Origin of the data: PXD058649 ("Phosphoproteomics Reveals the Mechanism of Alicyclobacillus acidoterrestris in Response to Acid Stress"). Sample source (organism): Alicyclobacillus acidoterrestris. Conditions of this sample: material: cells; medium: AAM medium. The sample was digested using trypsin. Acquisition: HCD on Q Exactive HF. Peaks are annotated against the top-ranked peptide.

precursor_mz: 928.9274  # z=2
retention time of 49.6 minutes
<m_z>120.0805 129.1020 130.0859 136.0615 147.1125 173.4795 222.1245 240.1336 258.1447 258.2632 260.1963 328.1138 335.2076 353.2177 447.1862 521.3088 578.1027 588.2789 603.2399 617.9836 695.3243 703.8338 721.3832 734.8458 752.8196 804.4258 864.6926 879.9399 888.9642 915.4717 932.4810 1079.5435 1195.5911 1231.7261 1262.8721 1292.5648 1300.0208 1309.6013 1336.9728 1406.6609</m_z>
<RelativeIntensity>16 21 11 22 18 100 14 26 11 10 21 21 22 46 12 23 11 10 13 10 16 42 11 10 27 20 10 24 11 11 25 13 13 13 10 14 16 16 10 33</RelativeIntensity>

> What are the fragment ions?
[(147.1125, "y1"), (260.1963, "y2"), (521.3088, "y4"), (721.3832, "y6"), (1292.5648, "y10"), (752.8196, "y12^2+"), (240.1336, "b2"), (353.2177, "b3"), (129.1020, "y1-H2O"), (130.0859, "y1-NH3"), (804.4258, "y7-H3PO4"), (932.4810, "y8-H3PO4"), (1079.5435, "y9-H3PO4"), (1309.6013, "y11-H3PO4"), (1406.6609, "y12-H3PO4"), (703.8338, "y12-H3PO4^2+"), (222.1245, "b2-H2O"), (335.2076, "b3-H2O"), (879.9399, "precursor-H3PO4^2+"), (328.1138, "int PDD"), (603.2399, "int PDDFQ"), (120.0805, "immonium F")]

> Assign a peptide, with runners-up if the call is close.
[-17.0265]-QKLPDDFQT[+79.9663]AEFNLK (almost certain)